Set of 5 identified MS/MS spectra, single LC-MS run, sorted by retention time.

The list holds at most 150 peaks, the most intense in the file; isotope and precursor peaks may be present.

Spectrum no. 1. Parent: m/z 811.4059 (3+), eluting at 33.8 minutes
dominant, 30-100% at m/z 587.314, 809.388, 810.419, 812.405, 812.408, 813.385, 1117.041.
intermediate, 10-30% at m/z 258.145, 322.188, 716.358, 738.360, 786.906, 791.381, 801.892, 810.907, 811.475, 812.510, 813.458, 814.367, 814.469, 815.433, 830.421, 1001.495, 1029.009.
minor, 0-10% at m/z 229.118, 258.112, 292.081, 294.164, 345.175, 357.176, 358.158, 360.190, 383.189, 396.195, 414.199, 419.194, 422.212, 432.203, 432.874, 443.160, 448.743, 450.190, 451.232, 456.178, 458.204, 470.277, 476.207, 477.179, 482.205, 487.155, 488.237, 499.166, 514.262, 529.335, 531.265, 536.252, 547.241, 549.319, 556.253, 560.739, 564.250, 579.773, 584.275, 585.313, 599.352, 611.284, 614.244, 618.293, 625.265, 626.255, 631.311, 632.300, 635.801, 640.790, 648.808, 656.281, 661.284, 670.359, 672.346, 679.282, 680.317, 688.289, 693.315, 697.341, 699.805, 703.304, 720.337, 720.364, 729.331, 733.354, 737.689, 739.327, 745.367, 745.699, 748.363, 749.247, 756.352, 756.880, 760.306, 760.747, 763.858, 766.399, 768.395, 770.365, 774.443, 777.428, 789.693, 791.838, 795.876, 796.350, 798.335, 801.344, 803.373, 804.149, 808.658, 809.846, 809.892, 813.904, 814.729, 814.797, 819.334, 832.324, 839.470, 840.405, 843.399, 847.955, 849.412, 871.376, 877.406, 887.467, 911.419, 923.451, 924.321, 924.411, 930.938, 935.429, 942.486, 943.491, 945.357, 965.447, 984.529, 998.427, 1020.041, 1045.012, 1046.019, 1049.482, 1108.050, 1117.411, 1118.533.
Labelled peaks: 529.335 = y5, 786.906 = y15²⁺, 830.421 = y16²⁺, 258.145 = b3, 345.175 = b4, 414.199 = b5-H2O, 756.352 = b8-NH3
Peptide candidates:
- TVGSSNNISVQSSPSHGYTPTIAK [90%]
Residues whose order the peaks leave open: T1-G3, S5-I8, V10-T19, P20-K24

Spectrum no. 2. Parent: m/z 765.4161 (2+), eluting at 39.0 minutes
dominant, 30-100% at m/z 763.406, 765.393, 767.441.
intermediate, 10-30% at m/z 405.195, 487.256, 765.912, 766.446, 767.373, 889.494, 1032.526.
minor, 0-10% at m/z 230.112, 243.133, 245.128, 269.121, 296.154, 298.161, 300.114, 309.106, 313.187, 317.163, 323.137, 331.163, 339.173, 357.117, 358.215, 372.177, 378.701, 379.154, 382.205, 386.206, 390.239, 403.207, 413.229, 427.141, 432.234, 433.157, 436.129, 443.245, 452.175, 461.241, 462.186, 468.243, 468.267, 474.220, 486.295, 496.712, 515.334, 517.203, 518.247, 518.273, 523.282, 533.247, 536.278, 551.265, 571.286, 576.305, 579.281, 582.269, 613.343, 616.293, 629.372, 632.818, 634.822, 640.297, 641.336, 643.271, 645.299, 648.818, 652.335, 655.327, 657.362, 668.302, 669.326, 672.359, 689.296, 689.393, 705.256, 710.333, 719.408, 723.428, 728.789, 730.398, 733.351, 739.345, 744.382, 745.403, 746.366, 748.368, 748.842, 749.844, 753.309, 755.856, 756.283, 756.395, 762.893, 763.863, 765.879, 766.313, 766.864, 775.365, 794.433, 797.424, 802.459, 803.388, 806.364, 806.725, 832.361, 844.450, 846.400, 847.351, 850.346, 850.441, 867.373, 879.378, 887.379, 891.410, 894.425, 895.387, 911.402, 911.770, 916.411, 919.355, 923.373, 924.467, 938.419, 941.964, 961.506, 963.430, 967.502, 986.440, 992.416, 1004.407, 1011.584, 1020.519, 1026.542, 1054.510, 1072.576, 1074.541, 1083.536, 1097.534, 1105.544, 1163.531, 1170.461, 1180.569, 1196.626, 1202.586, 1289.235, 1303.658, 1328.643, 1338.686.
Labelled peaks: 802.459 = y7, 889.494 = y8, 1026.542 = y9, 1303.658 = y11, 652.335 = y11²⁺, 390.239 = b3, 641.336 = b5, 487.256 = b4-NH3, 767.373 = b7-H2O, 1338.686 = b12-NH3, 613.343 = a5
Peptide candidates:
- IIYNHSGVLNLMR [90%]
Residues whose order the peaks leave open: G7-R13

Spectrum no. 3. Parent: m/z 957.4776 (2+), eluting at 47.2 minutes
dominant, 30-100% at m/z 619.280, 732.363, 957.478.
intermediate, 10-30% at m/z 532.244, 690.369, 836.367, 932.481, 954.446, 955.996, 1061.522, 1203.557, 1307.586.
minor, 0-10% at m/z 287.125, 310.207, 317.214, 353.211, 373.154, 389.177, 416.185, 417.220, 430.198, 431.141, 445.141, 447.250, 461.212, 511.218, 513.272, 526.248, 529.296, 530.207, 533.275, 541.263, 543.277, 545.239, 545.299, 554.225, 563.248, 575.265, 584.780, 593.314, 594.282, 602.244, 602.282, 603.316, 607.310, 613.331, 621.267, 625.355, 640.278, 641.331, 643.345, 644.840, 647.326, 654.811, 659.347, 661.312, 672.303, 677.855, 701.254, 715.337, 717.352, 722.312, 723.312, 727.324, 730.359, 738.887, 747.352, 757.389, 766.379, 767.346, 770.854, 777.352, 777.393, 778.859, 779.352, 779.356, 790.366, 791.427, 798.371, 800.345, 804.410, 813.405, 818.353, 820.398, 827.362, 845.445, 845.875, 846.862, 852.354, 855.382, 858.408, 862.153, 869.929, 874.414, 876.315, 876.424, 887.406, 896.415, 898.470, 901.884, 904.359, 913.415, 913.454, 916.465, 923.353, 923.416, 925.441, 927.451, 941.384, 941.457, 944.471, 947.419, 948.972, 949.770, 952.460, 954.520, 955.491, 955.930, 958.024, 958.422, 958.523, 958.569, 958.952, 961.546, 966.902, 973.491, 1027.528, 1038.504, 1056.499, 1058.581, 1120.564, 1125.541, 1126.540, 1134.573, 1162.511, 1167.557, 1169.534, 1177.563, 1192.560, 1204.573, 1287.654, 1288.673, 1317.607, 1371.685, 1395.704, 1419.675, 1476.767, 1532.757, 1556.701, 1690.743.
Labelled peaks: 593.314 = y5, 690.369 = y6, 804.410 = y7, 1038.504 = y9, 1125.541 = y10, 1371.685 = y12, 430.198 = b4, 543.277 = b5, 526.248 = b5-NH3, 948.972 = precursor-NH3²⁺, 957.478 = precursor²⁺, 1126.540 = y10 M+1
Peptide candidates:
- SVENIVFSSFNPPPSHR [90%]
Residues whose order the peaks leave open: S1-N4, V6-F7, S9-F10, P13-R17

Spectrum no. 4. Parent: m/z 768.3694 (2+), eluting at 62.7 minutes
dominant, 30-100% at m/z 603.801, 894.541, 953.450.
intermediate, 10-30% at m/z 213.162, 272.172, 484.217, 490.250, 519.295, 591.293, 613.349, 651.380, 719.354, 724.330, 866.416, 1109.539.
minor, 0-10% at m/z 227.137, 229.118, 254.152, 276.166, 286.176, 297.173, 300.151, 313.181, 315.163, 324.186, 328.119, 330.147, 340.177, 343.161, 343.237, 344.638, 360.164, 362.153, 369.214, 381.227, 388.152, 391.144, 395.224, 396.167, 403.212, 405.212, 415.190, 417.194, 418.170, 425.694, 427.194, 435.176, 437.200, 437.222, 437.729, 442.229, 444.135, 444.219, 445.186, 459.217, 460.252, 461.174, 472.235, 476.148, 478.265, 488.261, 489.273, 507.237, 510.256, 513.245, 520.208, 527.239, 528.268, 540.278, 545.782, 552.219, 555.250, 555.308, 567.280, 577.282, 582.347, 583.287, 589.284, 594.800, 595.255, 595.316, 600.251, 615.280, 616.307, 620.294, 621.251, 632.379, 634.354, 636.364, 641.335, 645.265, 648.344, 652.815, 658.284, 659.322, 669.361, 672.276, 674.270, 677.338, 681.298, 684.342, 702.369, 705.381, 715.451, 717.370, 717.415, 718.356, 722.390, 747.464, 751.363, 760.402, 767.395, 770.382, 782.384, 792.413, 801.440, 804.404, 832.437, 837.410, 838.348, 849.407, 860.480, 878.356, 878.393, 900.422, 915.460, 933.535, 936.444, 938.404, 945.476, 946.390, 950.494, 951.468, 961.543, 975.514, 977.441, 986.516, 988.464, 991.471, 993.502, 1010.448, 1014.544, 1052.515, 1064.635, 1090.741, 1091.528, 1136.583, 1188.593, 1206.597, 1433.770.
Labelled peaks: 272.172 = y2, 403.212 = y3, 490.250 = y4, 591.293 = y5, 719.354 = y6, 866.416 = y7, 953.450 = y8, 1052.515 = y9, 1109.539 = y10, 1206.597 = y11, 603.801 = y11²⁺, 677.338 = y12²⁺, 330.147 = b3, 427.194 = b4, 484.217 = b5, 583.287 = b6, 472.235 = y4-H2O, 849.407 = y7-NH3, 1091.528 = y10-H2O, 1188.593 = y11-H2O, 594.800 = y11-H2O²⁺, 254.152 = int. PGV, 616.307 = int. PGVSFQ
Peptide candidates:
- [Gln->pyro-Glu]-QAFPGVSFQTSMPR [99%]
Residues whose order the peaks leave open: Q1-A2, P13-R14

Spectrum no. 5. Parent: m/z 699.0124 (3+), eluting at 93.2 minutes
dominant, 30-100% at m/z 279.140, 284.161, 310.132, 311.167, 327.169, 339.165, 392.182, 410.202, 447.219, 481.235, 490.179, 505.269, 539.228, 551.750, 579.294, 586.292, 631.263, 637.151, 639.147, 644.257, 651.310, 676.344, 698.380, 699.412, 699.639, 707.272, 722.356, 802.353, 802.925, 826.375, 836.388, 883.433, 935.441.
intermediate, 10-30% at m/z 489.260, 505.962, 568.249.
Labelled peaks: 447.219 = y4, 651.310 = y6, 722.356 = y7, 836.388 = y8, 935.441 = y9, 586.292 = y17³⁺, 339.165 = b3, 410.202 = b4, 481.235 = b5, 311.167 = a3
Peptide candidates:
- [Gln->pyro-Glu]-QNLAATFVNAFVNAGFGQDK [90%]
Residues whose order the peaks leave open: Q1-L3, T6-F11, G15-F16, G17-K20

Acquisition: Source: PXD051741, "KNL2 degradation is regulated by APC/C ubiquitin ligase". Sample organism: Arabidopsis thaliana. Recorded for this sample: extract: IgG bead affinity purification, in-gel tryptic digest. Cleavage enzyme: trypsin. MS instrument: maXis.